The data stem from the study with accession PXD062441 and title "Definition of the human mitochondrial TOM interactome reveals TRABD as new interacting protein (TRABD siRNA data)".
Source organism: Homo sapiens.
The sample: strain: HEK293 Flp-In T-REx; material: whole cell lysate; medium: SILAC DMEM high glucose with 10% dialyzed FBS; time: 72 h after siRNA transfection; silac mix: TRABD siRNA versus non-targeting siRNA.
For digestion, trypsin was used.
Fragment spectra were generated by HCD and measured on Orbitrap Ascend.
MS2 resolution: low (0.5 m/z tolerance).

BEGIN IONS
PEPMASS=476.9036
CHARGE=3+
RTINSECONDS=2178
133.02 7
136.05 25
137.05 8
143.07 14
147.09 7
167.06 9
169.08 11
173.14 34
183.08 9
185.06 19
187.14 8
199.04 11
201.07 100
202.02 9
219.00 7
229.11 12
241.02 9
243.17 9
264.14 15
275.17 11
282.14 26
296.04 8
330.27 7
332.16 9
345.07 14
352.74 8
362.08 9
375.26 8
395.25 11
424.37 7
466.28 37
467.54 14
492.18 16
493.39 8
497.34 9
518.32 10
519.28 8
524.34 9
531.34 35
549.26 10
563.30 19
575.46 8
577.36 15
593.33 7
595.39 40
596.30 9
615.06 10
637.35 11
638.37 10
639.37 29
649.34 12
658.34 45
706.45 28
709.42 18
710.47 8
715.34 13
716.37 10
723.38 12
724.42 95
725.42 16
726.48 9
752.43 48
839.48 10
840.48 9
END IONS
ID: LSR(+10)PLEC(cam)AC(cam)FR(+10)
Estimated probability: 99%
Mass error: -1.9 ppm; Cleavages seen: 8 of 10; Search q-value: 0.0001; Protein: Ras-related GTP-binding protein A (RRAGA, Q7L523); Species: Homo sapiens; Observed mass: 1427.689 Da; Order not fixed by the main ion series: R3-L5
Ions assigned: a2+ 173.14 | b2-H2O+ 183.08 | y1+ 185.06 | b2+ 201.07 | y4++ 282.14 | y2+ 332.16 | y5++ 362.08 | y3+ 492.18 | b9++ 549.26 | y4+ 563.30 | b5+ 577.36 | y9++ 615.06 | y10++ 658.34 | b6+ 706.45 | y5+ 723.38